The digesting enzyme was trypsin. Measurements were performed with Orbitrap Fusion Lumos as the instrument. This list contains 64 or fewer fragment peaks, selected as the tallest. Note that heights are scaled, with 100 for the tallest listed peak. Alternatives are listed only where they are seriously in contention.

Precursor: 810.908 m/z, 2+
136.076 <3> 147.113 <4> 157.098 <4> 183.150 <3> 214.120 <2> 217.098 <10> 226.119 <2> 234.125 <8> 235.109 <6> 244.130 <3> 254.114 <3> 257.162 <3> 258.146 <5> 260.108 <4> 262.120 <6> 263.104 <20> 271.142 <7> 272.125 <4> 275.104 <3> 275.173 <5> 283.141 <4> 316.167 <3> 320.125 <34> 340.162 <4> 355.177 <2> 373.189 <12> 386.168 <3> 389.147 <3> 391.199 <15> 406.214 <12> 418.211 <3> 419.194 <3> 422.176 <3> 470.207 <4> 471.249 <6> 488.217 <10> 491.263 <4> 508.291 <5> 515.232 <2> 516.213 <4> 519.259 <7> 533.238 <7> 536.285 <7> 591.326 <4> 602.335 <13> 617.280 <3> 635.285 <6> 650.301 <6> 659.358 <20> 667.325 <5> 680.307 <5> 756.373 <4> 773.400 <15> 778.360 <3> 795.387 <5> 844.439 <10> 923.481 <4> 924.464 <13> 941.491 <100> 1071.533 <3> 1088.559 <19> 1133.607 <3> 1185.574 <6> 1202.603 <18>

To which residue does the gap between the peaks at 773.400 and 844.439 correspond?
That is a gap of 71.039, so it matches alanine (A) (residue mass 71.037).

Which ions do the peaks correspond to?
147.113 [y1]; 157.098 [int(GV)]; 214.120 [int(VN)]; 234.125 [int(NF-28)]; 235.109 [a2]; 257.162 [y2-18]; 258.146 [y2-17]; 260.108 [int(MQ)]; 262.120 [int(NF)]; 263.104 [b2]; 271.142 [int(GVN)]; 272.125 [int(DGV)]; 275.173 [y2]; 283.141 [int(PAN)]; 316.167 [int(FPA)]; 320.125 [b3]; 340.162 [int(PANG)]; 386.168 [int(DGVN)]; 391.199 [a4]; 406.214 [y3]; 418.211 [int(GVNF)]; 419.194 [b4]; 471.249 [y9^2]; 515.232 [b5-18]; 516.213 [b5-17]; 533.238 [b5]; 536.285 [int(PANGPV)]; 602.335 [y5]; 659.358 [y6]; 680.307 [b6]; 756.373 [y7-17]; 773.400 [y7]; 844.439 [y8]; 924.464 [y9-17]; 941.491 [y9]; 1071.533 [y10-17]; 1088.559 [y10]; 1185.574 [y11-17]; 1202.603 [y11]

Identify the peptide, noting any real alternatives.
{"FDGVNFPANGPVMQK": "90%"}

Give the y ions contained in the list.
y1, y2, y3, y5, y6, y7, y8, y9, y10 and y11.

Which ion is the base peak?
The signal at m/z 941.491 is annotated y9: the last 9 residues (PANGPVMQK), charge 1+.